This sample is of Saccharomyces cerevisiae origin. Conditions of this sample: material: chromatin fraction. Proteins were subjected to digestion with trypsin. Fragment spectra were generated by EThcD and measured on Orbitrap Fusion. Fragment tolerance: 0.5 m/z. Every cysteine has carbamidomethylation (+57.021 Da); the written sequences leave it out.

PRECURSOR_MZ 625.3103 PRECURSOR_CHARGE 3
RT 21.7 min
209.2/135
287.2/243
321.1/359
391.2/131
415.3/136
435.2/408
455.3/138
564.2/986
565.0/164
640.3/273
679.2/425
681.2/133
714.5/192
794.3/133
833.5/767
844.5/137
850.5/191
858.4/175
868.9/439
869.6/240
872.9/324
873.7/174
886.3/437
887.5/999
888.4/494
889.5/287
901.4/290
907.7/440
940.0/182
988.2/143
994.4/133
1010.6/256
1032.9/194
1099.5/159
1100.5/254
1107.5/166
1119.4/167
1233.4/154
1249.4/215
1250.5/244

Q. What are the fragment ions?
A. 287.2 is z2; 321.1 is c2; 415.3 is z3; 435.2 is c3; 564.2 is c4; 640.3 is z5; 679.2 is c5; 794.3 is c6; 872.9 is c14^2; 994.4 is c8; 1010.6 is z8; 1107.5 is c9

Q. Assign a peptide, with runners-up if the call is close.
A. RFNEDDAELQQPQRK - 99%

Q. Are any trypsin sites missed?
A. Yes, 2; the enzyme did not cut after R1 and R14.

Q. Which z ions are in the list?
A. z2, z3, z5 and z8.

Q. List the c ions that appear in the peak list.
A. c2, c3, c4, c5, c6, c8, c9 and c14.